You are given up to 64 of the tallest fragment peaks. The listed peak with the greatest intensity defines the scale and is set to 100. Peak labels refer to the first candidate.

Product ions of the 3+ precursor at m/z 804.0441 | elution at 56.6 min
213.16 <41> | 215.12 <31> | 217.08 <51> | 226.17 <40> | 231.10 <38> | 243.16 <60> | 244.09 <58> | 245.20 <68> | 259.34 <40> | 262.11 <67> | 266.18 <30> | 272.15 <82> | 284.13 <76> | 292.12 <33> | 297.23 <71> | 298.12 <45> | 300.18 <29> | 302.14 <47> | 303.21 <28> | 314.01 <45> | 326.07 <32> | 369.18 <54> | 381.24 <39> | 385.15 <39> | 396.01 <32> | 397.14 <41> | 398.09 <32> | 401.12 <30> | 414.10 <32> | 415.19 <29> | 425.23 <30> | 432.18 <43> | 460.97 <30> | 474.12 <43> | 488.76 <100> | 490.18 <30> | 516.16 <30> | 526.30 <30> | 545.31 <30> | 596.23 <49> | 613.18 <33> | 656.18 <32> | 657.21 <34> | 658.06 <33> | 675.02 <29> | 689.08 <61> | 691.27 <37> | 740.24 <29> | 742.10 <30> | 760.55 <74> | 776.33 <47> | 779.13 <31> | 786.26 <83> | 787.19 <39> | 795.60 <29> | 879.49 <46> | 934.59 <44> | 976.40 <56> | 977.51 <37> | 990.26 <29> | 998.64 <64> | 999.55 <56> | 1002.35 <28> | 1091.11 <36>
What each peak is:
| m/z | ion |
|---|---|
| 231.10 | b2+ |
| 262.11 | y2+ |
| 302.14 | b3+ |
| 474.12 | y4+ |
| 516.16 | a5+ |
| 760.55 | y12++ |
| 879.49 | y7+ |
| 976.40 | y8+ |
| 977.51 | y8+ isotope |
| 998.64 | y16++ |
Proposed peptide: ETALEAFEHQDYPFEELVDK
Estimated confidence: very likely
Formula: C109H156N24O38 | Matched intensity: 18% | Bond coverage: 8 of 19 | Protein: Plipastatin synthase subunit A (ppsA, P39845) | Location: 1352-1371 | Taxon: Bacillus subtilis | Precursor neutral mass: 2409.110 Da | Residues whose order the peaks leave open: E1-T2, E5-E8, H9-Y12, F14-E16, L17-V18, D19-K20

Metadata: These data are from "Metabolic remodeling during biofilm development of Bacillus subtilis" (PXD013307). Taxonomy: Bacillus subtilis subsp. subtilis NCIB 3610 = ATCC 6051 = DSM 10. The proteins had been digested by trypsin. The peptide ions were fragmented by HCD. Fragments were measured at unit resolution, so match them within 0.5 m/z.